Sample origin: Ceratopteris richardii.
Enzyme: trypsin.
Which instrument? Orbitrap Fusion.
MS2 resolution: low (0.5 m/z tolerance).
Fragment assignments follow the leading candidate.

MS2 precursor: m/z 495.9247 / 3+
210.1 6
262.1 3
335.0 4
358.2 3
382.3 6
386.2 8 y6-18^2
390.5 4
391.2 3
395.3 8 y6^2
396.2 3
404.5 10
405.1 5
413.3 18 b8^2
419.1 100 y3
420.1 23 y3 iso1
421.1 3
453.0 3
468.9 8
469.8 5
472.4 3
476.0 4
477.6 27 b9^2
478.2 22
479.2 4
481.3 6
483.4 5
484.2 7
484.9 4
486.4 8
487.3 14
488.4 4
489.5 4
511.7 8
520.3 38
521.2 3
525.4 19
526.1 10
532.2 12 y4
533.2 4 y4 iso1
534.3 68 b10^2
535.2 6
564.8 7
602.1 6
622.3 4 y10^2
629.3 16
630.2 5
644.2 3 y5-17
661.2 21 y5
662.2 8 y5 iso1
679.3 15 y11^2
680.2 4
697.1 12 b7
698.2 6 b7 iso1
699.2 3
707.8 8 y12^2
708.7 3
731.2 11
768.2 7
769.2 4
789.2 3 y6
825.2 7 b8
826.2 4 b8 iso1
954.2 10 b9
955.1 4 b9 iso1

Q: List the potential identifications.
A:
1. AGNFHGIQELPFR [0.99]

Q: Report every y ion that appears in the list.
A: y3, y4, y5, y6, y10, y11 and y12.